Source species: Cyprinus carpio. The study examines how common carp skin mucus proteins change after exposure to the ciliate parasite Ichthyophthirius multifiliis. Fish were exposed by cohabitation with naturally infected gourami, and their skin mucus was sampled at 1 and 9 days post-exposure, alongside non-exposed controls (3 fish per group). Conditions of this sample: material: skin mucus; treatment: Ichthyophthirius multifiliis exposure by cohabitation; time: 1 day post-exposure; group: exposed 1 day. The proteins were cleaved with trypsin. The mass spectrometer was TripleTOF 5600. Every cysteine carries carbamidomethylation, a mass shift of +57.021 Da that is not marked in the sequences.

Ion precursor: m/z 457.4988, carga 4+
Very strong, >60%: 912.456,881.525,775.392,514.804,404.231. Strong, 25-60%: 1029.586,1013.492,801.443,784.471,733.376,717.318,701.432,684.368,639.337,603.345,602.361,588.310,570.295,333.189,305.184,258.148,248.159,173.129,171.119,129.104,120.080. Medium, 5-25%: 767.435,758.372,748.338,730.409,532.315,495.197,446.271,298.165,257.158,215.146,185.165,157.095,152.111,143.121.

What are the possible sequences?
AGKFPSLLTHNENLGTK
How sure: 99%

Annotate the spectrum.
- 120.08: b3-H2O^2
- 129.10: y1-H2O
- 248.16: y2
- 257.16: b3
- 258.15: y5-NH3^2
- 305.18: y3
- 333.19: GKF internal
- 404.23: b4
- 532.32: y5
- 570.30: b6-H2O
- 588.31: b6
- 639.34: b12-H2O^2
- 684.37: b7-NH3
- 758.37: y7-NH3
- 775.39: y7
- 912.46: y8
- 1013.49: y9

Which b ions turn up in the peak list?
b3, b4 and b6.

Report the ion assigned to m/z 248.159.
m/z 248.159 represents y2, namely the last 2 residues (TK), charge 1+.